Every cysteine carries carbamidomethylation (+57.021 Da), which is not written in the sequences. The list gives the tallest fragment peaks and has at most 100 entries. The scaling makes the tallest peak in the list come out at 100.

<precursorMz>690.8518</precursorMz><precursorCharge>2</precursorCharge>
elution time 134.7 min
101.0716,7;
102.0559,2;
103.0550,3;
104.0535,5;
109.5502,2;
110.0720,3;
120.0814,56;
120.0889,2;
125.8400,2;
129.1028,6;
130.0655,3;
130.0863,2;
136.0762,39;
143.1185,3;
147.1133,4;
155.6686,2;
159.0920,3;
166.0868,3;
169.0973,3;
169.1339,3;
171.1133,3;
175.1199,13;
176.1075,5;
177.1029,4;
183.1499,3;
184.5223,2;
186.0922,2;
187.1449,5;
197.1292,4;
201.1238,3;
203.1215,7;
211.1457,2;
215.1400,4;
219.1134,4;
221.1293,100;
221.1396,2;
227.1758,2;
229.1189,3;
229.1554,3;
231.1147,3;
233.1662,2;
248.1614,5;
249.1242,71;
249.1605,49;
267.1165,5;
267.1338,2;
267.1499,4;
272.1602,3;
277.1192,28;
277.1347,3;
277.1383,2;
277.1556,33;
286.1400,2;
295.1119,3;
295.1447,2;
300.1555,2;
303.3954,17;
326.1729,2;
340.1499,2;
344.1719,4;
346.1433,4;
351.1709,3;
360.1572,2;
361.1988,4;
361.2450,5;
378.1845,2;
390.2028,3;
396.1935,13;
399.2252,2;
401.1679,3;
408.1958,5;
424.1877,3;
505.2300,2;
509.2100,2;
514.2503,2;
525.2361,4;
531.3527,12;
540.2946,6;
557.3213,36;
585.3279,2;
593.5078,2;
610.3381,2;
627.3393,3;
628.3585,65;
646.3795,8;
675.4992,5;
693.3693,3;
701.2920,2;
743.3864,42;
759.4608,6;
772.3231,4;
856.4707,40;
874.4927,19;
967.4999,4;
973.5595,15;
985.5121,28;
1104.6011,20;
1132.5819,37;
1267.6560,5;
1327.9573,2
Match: TFFELDAPVWR, probability 0.99
Precursor error: +1.2 ppm | Protein match: Pyruvate dehydrogenase E1 component subunit beta, mitochondrial (Pdhb, Q7K5K3) | Organism: Drosophila melanogaster | Observed mass: 1379.689 Da | Termini: one end was not made by the enzyme
Assignments:
mz,ion
221.1293,a2
249.1242,b2
628.3585,y5
120.0814,immonium F
743.3864,y6
856.4707,y7
1132.5819,y9
557.3213,y4
277.1192,int. FE
985.5121,y8
396.1935,b3
175.1199,y1
540.2946,y4-NH3
967.4999,y8-H2O
197.1292,int. PV
344.1719,y2-NH3
525.2361,b4
267.1499,int. FF-CO
361.1988,y2
169.0973,int. AP
169.1339,int. PV-CO
159.0920,immonium W
201.1238,int. LD-CO
231.1147,b2-H2O
390.2028,int. FEL
424.1877,int. FFE
229.1189,int. LD
295.1447,int. FF
102.0559,immonium E
300.1555,int. LDA
505.2300,int. FELD
378.1845,b3-H2O

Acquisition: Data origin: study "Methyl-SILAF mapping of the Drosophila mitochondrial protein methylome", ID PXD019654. Sample from Drosophila melanogaster. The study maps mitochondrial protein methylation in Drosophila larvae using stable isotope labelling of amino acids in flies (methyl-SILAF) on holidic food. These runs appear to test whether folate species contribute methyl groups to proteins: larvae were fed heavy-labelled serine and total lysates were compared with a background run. Larvae grown on holidic food with light or isotope-labelled serine; total larval proteins reduced, alkylated, trypsin-digested, desalted on C18; LC-MS/MS on Q Exactive HF. Cleavage enzyme: trypsin. How were the ions fragmented? By HCD.